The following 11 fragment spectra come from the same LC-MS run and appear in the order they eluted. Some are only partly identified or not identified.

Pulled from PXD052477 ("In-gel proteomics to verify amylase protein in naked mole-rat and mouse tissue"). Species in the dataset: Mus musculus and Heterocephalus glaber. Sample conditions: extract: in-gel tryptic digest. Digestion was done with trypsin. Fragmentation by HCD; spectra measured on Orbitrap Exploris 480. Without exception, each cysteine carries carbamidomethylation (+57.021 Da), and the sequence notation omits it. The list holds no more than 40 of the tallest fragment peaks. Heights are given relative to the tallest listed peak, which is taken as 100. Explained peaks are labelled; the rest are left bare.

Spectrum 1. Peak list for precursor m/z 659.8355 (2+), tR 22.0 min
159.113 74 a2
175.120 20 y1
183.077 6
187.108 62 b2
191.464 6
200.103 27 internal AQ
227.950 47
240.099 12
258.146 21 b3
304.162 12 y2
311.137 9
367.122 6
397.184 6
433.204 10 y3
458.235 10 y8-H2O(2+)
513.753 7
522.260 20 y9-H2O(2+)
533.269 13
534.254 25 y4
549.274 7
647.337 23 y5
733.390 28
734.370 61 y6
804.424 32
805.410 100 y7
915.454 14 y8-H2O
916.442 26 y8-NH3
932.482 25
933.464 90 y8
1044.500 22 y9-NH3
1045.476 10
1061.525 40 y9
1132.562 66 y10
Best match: SVAQQASLTEQ(deam)R
Confidence in the match: 0.99
Calculated mass: 1317.6525 Da
Error: +3.0 ppm
Neutral mass: 1317.656 Da
Order taken from the database: S1-V2

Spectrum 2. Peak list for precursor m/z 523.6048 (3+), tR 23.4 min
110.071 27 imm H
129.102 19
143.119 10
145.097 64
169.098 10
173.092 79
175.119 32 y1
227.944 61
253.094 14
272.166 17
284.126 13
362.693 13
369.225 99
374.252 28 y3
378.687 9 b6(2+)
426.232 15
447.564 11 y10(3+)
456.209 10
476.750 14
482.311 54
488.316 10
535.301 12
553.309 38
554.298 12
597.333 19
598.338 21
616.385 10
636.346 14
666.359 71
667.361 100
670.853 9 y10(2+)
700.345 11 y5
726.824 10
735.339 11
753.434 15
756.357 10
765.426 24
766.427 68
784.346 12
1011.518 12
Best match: LDHKFDLM(diox)YAKR
Confidence in the match: 0.40
Neutral mass: 1567.793 Da

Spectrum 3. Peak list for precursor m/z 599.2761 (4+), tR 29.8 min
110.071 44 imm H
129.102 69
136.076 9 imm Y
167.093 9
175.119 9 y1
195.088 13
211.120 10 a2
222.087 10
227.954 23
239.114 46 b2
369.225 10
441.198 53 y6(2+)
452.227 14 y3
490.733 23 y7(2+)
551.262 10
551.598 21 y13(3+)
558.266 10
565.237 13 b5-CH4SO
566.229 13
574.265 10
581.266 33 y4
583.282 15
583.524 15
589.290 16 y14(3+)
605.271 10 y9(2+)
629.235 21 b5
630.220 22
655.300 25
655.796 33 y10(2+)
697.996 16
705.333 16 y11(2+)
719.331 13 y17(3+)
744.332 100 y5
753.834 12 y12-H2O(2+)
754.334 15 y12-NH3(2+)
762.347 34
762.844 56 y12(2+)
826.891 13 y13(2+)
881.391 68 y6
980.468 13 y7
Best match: THM(ox)QDLKDVTNN(deam)VHYENYR
Confidence in the match: 0.60
Competing matches: THM(ox)QDLKDVTN(deam)NVHYENYR, probability 0.35
Neutral mass: 2393.075 Da

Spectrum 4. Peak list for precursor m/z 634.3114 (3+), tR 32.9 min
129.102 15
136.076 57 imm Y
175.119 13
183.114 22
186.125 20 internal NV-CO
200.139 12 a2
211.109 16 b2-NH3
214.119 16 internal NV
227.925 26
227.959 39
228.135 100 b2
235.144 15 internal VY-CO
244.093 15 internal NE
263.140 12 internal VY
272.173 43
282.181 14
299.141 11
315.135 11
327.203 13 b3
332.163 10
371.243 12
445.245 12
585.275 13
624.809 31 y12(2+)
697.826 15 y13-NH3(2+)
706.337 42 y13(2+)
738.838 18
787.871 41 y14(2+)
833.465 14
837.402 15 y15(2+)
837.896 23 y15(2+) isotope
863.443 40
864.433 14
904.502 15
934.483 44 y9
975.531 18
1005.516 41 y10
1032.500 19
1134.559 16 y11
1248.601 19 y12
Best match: INVYYNEATGGNYVPRA
Confidence in the match: 0.90
Calculated mass: 1899.9115 Da
Error: +0.4 ppm
Neutral mass: 1899.912 Da
Order taken from the database: I1-N2, T9-A17

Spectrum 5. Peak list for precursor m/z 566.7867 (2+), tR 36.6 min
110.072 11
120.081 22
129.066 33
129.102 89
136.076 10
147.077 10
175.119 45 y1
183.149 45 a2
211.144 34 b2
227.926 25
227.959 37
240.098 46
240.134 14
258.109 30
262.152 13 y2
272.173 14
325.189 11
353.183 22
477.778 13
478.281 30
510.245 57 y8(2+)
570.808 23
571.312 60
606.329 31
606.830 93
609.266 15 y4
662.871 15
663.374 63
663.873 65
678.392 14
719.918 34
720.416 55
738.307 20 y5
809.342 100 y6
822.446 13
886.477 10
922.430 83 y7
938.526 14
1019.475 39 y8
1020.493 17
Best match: IPLAEW(diox)ESR
Confidence in the match: 0.90
Calculated mass: 1131.5560 Da
Error: +2.5 ppm
Neutral mass: 1131.559 Da
Order taken from the database: W6-E7

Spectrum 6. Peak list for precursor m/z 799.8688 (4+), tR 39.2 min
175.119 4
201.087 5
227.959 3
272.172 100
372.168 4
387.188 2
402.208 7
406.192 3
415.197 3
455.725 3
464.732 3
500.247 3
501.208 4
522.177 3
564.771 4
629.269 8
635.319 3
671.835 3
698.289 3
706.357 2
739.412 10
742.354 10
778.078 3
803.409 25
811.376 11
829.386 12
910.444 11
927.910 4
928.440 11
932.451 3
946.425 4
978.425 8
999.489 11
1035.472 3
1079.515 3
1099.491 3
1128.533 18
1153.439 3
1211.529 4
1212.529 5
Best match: unidentified
Neutral mass: 3195.446 Da

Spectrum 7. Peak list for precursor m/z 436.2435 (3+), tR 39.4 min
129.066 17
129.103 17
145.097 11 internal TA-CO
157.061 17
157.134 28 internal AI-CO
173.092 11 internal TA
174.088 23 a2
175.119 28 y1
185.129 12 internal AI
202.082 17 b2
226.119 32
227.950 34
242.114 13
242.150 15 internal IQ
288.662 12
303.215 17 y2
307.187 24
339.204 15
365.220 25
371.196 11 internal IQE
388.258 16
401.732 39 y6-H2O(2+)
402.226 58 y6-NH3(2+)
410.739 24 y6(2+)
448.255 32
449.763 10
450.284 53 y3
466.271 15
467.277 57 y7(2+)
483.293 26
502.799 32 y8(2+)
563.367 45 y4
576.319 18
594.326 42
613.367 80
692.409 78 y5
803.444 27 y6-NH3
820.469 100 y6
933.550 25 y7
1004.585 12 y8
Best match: NSTAIQELFKR
Confidence in the match: 0.99
Calculated mass: 1305.7041 Da
Error: +3.5 ppm
Neutral mass: 1305.709 Da
Order taken from the database: N1-S2

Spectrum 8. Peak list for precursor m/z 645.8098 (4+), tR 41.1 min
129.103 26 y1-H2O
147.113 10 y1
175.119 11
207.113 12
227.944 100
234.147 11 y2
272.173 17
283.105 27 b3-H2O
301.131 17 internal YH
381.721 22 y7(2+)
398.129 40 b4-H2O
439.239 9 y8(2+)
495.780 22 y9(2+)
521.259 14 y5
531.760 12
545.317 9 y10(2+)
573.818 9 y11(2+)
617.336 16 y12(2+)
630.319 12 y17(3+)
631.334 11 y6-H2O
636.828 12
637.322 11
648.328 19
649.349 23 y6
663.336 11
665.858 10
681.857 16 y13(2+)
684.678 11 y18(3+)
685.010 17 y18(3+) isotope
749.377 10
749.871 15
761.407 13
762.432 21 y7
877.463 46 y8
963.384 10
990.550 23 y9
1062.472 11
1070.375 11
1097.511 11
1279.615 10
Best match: EGNDLYHEM(ox)IESGVIN(deam)LKDATSK
Confidence in the match: 0.95
Calculated mass: 2579.2061 Da
Error: +1.5 ppm
Neutral mass: 2579.210 Da
Order taken from the database: E1-L5, H7-I10, D19-T21

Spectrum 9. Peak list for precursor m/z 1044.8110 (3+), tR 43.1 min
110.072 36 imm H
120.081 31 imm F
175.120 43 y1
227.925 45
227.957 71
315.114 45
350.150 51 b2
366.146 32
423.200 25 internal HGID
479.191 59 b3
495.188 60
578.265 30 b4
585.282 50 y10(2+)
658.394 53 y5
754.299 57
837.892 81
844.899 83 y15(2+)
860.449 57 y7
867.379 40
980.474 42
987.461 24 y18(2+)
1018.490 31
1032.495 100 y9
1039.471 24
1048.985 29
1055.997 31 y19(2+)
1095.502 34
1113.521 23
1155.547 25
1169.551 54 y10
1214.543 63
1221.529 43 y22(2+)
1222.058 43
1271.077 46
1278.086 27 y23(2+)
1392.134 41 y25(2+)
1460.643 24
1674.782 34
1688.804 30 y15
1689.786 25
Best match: FW(ox)EVISDEHGIDPTGTYHGDSDLQLER
Confidence in the match: 0.40
Neutral mass: 3131.411 Da

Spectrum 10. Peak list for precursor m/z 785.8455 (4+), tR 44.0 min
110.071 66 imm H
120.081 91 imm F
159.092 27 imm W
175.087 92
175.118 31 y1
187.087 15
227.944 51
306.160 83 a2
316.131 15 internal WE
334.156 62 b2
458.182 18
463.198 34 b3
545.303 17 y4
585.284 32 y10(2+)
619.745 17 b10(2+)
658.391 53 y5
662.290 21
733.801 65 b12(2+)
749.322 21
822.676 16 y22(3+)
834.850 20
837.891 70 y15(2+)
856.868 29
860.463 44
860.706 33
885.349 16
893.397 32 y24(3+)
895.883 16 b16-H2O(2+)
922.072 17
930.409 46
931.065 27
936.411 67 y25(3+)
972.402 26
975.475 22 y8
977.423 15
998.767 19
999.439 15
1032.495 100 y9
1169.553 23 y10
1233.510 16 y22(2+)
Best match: FWEVISDEHGIDPTGSYHGDSDLQLER, carrying a calcium ion in place of two protons (+37.947 Da) at an undetermined site
Confidence in the match: 0.40
Neutral mass: 3139.353 Da

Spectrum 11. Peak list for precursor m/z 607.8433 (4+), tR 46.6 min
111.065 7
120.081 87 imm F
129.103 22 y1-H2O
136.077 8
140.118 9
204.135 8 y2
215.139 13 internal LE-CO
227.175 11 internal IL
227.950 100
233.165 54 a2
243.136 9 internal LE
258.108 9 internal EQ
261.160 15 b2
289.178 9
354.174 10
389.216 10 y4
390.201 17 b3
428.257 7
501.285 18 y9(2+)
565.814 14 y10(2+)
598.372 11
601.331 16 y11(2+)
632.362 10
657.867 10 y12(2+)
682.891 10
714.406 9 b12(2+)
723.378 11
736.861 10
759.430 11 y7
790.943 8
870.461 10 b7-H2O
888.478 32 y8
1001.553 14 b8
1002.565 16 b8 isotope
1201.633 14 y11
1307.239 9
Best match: FLEQQNKILLAELEQ(deam)LKGQGK
Confidence in the match: 0.85
Competing matches: FLEQQNKILLAELEQLKGQ(deam)GK, probability 0.10
Calculated mass: 2427.3373 Da
Error: +2.8 ppm
Neutral mass: 2427.344 Da
Order taken from the database: F1-L2, Q4-I8, Q15-K17, G18-Q19, G20-K21